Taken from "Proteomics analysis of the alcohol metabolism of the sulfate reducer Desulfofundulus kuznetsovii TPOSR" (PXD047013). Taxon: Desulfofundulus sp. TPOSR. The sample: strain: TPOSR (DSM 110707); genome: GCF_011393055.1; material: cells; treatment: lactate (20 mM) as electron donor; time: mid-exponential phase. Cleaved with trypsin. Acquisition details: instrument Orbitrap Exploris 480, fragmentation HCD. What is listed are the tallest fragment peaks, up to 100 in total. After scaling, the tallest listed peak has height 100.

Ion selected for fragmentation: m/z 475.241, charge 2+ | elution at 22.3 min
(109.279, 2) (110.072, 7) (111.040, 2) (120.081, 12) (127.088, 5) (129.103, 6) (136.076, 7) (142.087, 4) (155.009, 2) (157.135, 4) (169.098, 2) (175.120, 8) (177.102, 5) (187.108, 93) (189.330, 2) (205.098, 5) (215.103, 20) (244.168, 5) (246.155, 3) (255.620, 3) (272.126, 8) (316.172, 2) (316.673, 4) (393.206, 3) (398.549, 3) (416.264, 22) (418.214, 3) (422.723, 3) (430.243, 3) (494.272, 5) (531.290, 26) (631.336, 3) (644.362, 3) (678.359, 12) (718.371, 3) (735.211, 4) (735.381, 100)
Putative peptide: DVGFDAVAR [99%]
Formula: C41H64N12O14; Calculated mass: 948.4665 Da; Explained intensity: 78%; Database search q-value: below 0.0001; Precursor neutral mass: 948.467 Da; Stretches of unproven order: D1-V2, A6-V7
Peak annotations: 175.120 is y1+, 246.155 is y2+, 416.264 is y4+, 531.290 is y5+, 678.359 is y6+, 735.381 is y7+, 215.103 is b2+, 272.126 is b3+, 187.108 is a2+, 177.102 is int. GF-CO, 205.098 is int. GF, 120.081 is imm(F)